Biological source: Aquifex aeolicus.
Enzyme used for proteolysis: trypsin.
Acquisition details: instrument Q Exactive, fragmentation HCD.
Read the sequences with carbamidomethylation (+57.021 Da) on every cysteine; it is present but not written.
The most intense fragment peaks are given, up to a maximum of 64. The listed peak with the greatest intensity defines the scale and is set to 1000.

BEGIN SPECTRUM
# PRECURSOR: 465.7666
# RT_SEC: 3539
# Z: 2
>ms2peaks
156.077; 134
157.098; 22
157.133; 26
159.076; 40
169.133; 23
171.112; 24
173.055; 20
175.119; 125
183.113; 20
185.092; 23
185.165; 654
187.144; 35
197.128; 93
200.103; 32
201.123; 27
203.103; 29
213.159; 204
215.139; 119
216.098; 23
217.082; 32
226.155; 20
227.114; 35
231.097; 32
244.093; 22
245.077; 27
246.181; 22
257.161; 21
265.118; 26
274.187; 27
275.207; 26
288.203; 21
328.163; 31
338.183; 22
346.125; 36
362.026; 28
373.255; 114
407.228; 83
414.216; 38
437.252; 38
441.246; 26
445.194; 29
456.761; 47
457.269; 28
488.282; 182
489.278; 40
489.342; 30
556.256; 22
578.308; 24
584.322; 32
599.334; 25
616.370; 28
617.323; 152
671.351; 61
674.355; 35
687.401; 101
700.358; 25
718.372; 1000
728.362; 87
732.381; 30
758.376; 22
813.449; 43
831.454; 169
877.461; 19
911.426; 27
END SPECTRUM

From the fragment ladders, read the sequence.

The precursor appears at m/z 465.7666 with charge 2+; its neutral mass is 929.519 Da.

From a start of water plus a proton (19.018), the y ions read from the C-terminal end:
y1 175.119: +156.101 = R
y2 274.187: +99.068 = V
y3 373.255: +99.068 = V
y4 488.282: +115.027 = D
y5 617.323: +129.041 = E
y6 718.372: +101.049 = T
y7 831.454: +113.082 = L/I
What is left from the last y ion to MH+: 99.07 = V

The match is VLTEDVVR (calculated mass 929.518 Da). The steps do not tell L from I, so the letters chosen there are not shown by the ladders.

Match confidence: almost certain, 99%
Labelled peaks: 175.119: y1 +R, 274.187: y2 +V, 373.255: y3 +V, 488.282: y4 +D, 617.323: y5 +E, 718.372: y6 +T, 831.454: y7 +L, 213.159: b2 +VL, 257.161: y2-NH3, 700.358: y6-H2O, 813.449: y7-H2O, 407.228: y7-H2O++, 185.165: a2, 456.761: prec-H2O++, 187.144: LT-CO internal, 197.128: LT-H2O internal, 203.103: TE-CO internal, 215.139: LT internal, 217.082: ED-CO internal, 231.097: TE internal, 245.077: ED internal, 346.125: TED internal, 445.194: TEDV internal